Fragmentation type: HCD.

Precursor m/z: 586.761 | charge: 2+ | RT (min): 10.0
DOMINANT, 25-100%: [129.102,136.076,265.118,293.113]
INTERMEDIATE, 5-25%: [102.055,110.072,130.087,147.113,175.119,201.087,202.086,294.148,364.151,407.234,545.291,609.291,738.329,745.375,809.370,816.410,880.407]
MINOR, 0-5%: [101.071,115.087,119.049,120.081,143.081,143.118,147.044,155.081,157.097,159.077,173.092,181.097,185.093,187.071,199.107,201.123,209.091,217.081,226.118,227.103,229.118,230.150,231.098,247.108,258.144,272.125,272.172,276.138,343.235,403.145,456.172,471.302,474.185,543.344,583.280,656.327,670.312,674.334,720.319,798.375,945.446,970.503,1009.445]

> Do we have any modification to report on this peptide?
Yes (oxidation on M9).

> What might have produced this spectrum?
YEAAESDIM(ox)K
How sure: 0.99

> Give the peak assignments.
{"102.055": "immonium E", "115.087": "internal-AA-CO", "129.102": "y1-H2O", "130.087": "y1-NH3", "136.076": "immonium Y", "143.081": "internal-AA", "147.113": "y1", "173.092": "internal-EA-CO", "201.087": "internal-EA", "201.123": "internal-DI-CO", "217.081": "internal-ES", "229.118": "internal-DI", "230.150": "y2-CH4SO", "265.118": "a2", "272.125": "internal-EAA", "276.138": "y2-H2O", "293.113": "b2", "294.148": "y2", "343.235": "y3-CH4SO", "364.151": "b3", "403.145": "internal-AESD", "407.234": "y3", "545.291": "y5-CH4SO", "609.291": "y5", "674.334": "y6-CH4SO", "720.319": "y6-H2O", "738.329": "y6", "745.375": "y7-CH4SO", "809.370": "y7", "816.410": "y8-CH4SO", "880.407": "y8", "945.446": "y9-CH4SO", "1009.445": "y9"}